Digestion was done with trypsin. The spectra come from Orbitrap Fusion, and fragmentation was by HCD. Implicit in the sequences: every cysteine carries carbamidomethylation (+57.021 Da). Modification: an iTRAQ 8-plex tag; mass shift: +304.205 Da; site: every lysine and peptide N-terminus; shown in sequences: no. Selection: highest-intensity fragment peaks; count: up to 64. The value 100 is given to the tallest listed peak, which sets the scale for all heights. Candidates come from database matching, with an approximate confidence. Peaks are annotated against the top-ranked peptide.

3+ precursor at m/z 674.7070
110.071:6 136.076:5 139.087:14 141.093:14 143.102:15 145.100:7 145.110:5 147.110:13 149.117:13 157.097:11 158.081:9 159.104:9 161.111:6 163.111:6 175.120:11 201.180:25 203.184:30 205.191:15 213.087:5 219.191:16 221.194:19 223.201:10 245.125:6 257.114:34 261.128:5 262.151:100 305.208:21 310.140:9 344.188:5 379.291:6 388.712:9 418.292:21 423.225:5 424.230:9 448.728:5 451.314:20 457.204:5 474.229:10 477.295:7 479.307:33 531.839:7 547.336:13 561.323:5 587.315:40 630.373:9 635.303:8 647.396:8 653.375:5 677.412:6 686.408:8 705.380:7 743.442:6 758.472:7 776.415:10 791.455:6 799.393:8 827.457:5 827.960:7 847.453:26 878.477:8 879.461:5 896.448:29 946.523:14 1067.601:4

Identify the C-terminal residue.
R (arginine).

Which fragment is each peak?
175.120 = y1 +R, 262.151 = y2 +S, 474.229 = y4 +PD, 587.315 = y5 +I, 799.393 = y7 +PD, 896.448 = y8 +P, 448.728 = y8^2, 418.292 = b1 +L, 547.336 = b2 +E, 245.125 = y2-17, 457.204 = y4-17, 630.373 = b3-64, 653.375 = parent-64^3, 310.140 = PPD internal, 423.225 = PPDI internal, 635.303 = PPDIPD internal

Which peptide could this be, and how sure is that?
  LEM[Oxidation]KPPDIPDSR, 0.99

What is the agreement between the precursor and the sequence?
We calculate m/z 674.7098, so the error is -4.2 ppm.